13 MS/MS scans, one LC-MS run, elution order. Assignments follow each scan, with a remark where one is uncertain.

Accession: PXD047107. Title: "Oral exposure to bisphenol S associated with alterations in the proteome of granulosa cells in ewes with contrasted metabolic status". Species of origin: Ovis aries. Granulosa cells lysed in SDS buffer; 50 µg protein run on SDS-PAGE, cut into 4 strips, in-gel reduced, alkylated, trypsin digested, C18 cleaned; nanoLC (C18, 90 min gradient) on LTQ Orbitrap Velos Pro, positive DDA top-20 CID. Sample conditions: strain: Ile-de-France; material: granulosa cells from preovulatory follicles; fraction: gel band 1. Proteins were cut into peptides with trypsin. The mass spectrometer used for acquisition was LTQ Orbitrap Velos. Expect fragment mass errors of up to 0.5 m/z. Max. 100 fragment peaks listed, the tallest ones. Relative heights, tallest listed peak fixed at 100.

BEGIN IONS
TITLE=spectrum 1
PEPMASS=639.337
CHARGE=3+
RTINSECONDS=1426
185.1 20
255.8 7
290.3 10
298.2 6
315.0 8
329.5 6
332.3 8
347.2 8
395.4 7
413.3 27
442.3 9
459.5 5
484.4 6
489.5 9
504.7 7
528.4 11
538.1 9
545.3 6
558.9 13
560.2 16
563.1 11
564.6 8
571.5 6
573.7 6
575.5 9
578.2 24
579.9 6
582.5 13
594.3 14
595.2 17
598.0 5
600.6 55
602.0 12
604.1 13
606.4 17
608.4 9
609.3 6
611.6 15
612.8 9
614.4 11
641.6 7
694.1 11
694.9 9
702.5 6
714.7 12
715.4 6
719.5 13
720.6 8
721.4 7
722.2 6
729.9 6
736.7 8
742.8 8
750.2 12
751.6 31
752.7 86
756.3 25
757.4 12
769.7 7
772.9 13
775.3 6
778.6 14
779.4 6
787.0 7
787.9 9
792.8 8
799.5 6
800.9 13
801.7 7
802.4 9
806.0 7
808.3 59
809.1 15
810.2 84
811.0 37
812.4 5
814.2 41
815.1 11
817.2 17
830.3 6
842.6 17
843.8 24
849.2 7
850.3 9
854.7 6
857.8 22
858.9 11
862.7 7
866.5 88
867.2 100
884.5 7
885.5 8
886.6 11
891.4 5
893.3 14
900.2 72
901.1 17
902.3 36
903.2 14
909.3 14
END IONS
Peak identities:
y3	290.3
y9	802.4
y12^2	595.2
y15^2	752.7
y16^2	810.2
y17^2	866.5
y18^2	902.3
b2	185.1
b3	298.2
b4	413.3
b14^2	714.7
b15^2	778.6
b16^2	814.2
b17^2	842.6
b18^2	900.2
b18^3	600.6
First choice: LAIDGQQ(+0.98)HHLGGAKKAGDV (confidence 60%) or LAIDGQ(+0.98)QHHLGGAKKAGDV (confidence 35%)
The site of the modification is ambiguous.
Neutral mass: 1914.989 Da

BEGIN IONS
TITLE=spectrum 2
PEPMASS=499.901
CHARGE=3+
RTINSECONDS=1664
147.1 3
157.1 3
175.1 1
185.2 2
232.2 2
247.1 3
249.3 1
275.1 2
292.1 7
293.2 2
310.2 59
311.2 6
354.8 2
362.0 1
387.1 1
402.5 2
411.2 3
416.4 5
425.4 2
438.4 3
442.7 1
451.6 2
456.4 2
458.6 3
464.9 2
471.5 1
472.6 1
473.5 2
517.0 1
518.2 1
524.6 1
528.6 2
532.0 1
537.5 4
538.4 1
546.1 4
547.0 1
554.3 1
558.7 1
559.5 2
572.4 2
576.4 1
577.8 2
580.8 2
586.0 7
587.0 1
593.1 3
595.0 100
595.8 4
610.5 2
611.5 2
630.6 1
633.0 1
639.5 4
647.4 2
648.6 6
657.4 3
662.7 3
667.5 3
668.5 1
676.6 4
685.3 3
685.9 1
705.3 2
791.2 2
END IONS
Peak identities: -
First choice: unidentified
Neutral mass: 1496.681 Da

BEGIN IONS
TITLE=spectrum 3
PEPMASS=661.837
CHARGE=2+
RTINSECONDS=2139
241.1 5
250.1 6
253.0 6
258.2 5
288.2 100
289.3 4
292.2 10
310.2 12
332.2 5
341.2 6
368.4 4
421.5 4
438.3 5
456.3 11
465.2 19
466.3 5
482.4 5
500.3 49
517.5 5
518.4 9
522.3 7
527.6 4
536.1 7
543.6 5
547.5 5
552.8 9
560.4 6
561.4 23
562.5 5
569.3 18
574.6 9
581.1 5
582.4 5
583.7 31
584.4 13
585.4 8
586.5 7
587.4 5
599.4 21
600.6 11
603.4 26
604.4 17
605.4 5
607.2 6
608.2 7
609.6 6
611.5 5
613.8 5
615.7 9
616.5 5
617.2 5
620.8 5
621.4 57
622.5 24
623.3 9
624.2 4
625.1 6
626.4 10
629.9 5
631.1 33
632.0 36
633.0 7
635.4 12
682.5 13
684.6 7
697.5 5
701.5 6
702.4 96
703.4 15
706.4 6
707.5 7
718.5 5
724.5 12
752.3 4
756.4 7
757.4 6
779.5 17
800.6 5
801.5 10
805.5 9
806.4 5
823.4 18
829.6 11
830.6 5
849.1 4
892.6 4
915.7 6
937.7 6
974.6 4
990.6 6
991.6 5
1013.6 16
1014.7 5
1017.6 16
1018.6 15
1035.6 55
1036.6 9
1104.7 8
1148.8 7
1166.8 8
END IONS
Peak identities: -
First choice: unknown
Neutral mass: 1321.659 Da

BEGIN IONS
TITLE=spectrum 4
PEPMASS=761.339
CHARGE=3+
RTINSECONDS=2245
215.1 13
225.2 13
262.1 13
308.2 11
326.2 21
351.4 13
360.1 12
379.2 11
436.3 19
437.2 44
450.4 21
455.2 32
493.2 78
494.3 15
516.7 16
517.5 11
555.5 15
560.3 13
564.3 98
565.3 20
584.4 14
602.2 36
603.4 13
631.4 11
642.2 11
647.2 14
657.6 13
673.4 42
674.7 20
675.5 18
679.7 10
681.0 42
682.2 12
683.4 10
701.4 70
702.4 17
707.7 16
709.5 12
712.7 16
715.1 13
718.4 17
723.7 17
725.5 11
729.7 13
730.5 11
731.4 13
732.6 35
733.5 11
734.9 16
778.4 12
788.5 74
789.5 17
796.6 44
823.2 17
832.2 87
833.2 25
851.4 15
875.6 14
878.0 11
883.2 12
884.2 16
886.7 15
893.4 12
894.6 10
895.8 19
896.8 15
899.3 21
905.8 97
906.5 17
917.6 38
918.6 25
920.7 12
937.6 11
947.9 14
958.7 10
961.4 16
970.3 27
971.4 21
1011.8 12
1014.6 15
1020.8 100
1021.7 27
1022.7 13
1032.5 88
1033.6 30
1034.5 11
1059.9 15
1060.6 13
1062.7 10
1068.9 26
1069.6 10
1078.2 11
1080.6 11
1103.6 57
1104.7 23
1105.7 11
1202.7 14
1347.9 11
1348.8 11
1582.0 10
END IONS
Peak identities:
y2	262.1
y3	436.3
y4	493.2
y5	564.3
y6	701.4
y6^2	351.4
y7	788.5
y8	917.6
y9	1032.5
y10	1103.6
y11	1202.7
y11^2	602.2
y12^3	455.2
y13^2	732.6
y14^2	796.6
y15^2	832.2
y16^2	905.8
y17^2	970.3
y18^2	1020.8
y18^3	681.0
b8	920.7
b9	1080.6
b16^2	895.8
b3-H2O	326.2
y4 iso1	494.3
y5 iso1	565.3
y6 iso1	702.4
y7 iso1	789.5
y8 iso1	918.6
y9 iso1	1033.6
y10 iso1	1104.7
First choice: ELTEFAKTC(+57.02)VADESHAGC(+71.04)DK (confidence 85%) or other (confidence 15%)
Molecular formula: C94H148N26O36S2
Neutral mass: 2280.995 Da

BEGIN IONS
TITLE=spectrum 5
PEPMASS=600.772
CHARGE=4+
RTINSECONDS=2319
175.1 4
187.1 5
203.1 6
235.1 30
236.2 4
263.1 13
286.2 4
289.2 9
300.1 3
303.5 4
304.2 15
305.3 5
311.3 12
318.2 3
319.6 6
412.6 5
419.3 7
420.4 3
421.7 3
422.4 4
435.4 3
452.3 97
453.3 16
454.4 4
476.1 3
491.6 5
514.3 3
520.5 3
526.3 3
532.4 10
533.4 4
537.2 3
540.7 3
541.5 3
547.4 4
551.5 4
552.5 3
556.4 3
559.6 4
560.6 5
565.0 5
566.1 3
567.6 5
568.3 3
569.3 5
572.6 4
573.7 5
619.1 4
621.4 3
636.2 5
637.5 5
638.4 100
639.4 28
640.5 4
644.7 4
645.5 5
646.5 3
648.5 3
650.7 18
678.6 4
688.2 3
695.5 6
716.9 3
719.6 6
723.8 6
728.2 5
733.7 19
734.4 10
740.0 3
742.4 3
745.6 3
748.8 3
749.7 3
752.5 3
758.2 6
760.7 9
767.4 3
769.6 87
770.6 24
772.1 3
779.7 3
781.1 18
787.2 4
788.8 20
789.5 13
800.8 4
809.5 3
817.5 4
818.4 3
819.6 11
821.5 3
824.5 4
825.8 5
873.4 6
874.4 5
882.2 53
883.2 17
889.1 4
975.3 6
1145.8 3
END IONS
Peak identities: -
First choice: not identified
Neutral mass: 2399.059 Da

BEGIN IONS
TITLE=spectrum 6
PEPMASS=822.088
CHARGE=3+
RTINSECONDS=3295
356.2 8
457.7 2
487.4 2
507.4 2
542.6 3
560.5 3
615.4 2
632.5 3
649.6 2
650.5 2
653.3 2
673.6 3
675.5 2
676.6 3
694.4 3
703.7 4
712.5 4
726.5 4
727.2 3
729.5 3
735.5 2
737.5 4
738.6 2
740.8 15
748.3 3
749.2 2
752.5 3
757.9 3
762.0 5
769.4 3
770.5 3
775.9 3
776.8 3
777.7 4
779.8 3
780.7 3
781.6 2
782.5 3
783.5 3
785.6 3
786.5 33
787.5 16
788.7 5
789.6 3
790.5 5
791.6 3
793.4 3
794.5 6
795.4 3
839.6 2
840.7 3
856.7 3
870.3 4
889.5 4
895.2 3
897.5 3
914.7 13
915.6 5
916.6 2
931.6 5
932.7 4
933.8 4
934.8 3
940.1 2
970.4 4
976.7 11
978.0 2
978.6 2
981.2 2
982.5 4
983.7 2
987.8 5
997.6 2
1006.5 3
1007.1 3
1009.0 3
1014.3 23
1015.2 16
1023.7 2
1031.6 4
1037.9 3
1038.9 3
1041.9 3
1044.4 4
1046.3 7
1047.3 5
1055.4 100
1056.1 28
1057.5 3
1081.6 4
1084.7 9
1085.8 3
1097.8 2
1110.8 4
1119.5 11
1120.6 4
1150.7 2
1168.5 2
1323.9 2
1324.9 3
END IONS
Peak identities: -
First choice: none found
Neutral mass: 2463.242 Da

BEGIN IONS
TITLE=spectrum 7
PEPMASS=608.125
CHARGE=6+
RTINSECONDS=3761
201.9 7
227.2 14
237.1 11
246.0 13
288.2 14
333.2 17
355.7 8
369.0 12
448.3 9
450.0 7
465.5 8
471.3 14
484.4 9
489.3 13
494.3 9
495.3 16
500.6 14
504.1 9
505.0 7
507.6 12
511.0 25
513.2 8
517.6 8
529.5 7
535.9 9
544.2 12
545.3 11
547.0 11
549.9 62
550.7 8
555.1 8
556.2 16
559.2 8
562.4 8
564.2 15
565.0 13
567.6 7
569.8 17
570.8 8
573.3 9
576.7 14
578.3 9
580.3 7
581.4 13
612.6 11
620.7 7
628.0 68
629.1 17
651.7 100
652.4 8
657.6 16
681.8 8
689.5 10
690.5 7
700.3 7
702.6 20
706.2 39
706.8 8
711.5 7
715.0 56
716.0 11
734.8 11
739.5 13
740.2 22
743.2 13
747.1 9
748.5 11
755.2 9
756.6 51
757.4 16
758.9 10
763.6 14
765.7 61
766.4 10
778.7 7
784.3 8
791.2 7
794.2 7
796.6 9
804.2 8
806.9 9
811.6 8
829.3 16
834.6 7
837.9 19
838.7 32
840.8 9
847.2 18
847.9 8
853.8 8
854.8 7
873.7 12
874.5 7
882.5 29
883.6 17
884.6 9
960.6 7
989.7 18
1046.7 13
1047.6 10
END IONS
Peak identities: -
First choice: no peptide assigned
Neutral mass: 3642.706 Da

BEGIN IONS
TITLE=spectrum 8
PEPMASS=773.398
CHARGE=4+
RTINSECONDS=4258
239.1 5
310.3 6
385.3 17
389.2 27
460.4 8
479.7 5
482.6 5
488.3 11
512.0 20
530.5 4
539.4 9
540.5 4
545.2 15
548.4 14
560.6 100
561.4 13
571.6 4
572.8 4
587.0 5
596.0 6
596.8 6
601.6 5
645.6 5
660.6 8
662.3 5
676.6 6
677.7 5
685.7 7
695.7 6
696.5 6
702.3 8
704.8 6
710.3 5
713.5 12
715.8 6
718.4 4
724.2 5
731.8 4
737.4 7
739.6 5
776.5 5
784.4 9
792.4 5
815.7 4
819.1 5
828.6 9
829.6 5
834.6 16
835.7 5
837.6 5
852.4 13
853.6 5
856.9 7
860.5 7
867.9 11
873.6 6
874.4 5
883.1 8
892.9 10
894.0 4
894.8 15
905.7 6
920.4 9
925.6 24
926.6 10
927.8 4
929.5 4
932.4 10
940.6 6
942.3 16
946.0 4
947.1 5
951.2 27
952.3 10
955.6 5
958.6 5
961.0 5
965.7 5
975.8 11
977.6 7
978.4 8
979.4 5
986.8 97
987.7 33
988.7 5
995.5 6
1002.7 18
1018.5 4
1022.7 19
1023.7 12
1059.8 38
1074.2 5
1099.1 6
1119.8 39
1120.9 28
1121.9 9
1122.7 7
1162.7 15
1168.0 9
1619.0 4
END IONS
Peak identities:
y6	660.6
y8	828.6
y9	925.6
y10	1022.7
y10^2	512.0
y11	1119.8
y11^2	560.6
y17^2	892.9
b2	239.1
b3	310.3
b6	539.4
b9	852.4
b18^2	894.8
b19^2	951.2
b20^2	986.8
b24^2	1168.0
y7-H2O	739.6
y18^2 or b19-H2O^2	942.3
b6 iso1	540.5
y8 iso1	829.6
b9 iso1	853.6
y9 iso1	926.6
y10 iso1	1023.7
y11 iso1	1120.9
First choice: THAAGTPSEPSATVTVEELAPPPAPTLTVAR with a sodium ion in place of a proton (+21.982 Da); the site is not settled (confidence 90%)
Neutral mass: 3089.563 Da

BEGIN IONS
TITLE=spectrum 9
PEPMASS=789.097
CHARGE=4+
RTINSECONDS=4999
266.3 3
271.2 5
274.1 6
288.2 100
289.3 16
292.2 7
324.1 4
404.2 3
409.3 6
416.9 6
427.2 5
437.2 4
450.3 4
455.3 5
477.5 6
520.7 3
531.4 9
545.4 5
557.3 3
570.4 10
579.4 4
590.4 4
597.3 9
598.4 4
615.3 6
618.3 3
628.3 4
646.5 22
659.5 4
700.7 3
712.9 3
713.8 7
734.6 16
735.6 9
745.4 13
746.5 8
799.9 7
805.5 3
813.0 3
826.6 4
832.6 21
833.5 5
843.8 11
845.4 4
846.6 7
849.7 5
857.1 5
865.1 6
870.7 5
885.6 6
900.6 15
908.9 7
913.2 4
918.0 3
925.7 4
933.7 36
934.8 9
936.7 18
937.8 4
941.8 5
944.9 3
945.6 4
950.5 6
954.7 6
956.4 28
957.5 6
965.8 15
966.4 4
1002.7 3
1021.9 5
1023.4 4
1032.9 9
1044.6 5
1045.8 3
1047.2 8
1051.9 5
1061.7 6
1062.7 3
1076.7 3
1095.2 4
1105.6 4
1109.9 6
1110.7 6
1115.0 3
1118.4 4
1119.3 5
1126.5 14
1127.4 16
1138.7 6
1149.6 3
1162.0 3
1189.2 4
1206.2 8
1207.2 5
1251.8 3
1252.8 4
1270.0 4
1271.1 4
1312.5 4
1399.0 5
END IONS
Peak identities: -
First choice: none found
Neutral mass: 3152.359 Da

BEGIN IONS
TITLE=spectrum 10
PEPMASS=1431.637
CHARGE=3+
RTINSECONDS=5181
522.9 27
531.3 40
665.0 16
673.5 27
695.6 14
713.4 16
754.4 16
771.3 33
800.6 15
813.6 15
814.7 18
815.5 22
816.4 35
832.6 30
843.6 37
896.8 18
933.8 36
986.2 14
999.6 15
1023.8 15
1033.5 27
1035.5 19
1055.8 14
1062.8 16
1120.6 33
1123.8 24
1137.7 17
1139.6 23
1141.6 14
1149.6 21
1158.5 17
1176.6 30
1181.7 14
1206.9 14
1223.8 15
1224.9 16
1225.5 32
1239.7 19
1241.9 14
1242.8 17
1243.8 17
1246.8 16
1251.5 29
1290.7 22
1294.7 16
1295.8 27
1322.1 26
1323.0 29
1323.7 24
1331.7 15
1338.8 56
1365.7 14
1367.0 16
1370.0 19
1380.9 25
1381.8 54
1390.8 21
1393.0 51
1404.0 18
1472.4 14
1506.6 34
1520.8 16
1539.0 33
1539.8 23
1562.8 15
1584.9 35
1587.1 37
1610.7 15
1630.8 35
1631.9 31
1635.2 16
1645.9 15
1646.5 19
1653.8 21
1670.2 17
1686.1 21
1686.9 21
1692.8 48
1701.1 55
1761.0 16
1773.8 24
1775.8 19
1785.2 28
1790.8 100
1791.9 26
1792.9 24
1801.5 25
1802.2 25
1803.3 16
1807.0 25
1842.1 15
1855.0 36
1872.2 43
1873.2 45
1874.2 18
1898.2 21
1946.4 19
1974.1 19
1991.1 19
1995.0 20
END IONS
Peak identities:
y4	531.3
y7	832.6
y8	933.8
y10	1224.9
y11	1338.8
y13	1539.0
y14	1686.1
y14^2	843.6
y16	1872.2
y22^2	1251.5
y29^2	1701.1
y35^3	1393.0
b9	1176.6
b13	1630.8
b14	1790.8
b22-H2O^2	1294.7
b14-NH3 or b30^2	1773.8
y13 iso1	1539.8
b13 iso1	1631.9
y14 iso1	1686.9
b14 iso1	1791.9
y16 iso1	1873.2
First choice: DNC(+57.02)C(+57.02)ILDERFGSYC(+57.02)PTTC(+57.02)GIADFLSNYQTSVDKDLR via the M+2 peak (confidence 55%) or DNC(+57.02)C(+57.02)ILDERFGSYC(+57.02)PTTC(+57.02)GIADFLSN(+0.98)YQTSVDKDLR via the M+1 peak (confidence 20%) or DNC(+57.02)C(+57.02)ILDERFGSYC(+57.02)PTTC(+57.02)GIADFLSNYQ(+0.98)TSVDKDLR via the M+1 peak (confidence 15%)
The extra dalton could be deamidation or an isotope peak.
Neutral mass: 4291.889 Da (M+2 peak)

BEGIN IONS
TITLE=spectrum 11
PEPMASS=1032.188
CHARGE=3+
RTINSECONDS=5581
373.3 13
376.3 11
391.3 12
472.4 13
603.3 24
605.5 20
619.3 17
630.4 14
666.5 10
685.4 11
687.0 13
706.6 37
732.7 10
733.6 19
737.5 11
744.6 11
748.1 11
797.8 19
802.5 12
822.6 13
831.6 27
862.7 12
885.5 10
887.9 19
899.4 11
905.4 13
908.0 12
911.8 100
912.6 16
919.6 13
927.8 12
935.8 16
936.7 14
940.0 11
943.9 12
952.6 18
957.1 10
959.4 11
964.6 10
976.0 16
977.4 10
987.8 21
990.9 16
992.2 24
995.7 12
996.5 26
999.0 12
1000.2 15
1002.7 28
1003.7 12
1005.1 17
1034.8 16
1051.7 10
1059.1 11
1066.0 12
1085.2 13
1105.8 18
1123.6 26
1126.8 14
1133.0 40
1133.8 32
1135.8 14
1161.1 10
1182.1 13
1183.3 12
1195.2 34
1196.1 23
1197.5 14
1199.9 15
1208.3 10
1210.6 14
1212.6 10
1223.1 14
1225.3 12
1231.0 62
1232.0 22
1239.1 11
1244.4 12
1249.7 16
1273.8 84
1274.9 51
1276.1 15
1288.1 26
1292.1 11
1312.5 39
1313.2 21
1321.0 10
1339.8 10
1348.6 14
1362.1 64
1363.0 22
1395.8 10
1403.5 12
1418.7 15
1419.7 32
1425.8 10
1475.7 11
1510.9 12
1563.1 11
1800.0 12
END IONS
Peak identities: -
First choice: unidentified
Neutral mass: 3093.542 Da

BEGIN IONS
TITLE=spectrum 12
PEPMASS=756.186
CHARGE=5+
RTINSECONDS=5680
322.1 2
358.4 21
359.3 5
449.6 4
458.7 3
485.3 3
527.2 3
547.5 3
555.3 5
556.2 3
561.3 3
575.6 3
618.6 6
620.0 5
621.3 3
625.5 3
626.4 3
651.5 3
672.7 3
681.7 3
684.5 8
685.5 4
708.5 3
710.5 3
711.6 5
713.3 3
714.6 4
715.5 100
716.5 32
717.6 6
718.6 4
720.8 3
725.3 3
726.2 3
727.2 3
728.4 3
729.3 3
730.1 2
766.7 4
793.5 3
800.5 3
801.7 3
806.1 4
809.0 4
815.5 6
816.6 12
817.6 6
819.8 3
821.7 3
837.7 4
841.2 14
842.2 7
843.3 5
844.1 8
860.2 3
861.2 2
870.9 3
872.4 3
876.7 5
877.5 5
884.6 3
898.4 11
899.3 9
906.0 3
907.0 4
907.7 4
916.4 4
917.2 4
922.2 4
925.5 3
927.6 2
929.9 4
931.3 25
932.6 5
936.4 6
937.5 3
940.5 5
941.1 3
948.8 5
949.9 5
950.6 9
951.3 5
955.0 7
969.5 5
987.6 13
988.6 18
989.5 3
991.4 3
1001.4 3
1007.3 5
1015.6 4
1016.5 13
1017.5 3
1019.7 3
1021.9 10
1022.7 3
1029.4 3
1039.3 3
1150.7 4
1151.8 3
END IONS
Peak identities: -
First choice: not identified
Neutral mass: 3775.894 Da

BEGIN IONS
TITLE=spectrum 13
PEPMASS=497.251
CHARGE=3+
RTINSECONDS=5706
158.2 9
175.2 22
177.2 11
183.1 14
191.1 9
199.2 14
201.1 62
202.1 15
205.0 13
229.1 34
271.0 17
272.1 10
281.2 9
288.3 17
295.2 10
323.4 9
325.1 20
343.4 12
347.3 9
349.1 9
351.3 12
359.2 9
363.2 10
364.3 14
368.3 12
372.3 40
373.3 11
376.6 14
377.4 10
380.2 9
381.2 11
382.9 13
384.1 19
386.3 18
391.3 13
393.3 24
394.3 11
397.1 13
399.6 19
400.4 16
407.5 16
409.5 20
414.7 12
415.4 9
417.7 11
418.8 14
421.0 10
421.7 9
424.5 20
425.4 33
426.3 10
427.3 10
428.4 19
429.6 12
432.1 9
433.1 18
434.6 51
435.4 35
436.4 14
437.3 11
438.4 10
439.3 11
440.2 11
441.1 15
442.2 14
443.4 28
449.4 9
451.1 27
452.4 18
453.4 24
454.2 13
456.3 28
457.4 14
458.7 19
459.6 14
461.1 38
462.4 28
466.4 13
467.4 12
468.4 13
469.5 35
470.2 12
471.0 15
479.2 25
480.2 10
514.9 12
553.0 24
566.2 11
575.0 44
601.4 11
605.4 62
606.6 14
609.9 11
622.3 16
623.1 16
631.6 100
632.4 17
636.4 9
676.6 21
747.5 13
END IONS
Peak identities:
y1	175.2
y2	288.3
y5	605.4
y6	676.6
y7	747.5
y10^2	575.0
y11^2	631.6
b2	229.1
b6^2	372.3
b8^2	443.4
b8-H2O^2	434.6
a2	201.1
y5 iso1	606.6
First choice: DLLFTDAAIGFLR, carrying a calcium ion in place of two protons (+37.947 Da) at an undetermined site (confidence 90%)
Neutral mass: 1488.731 Da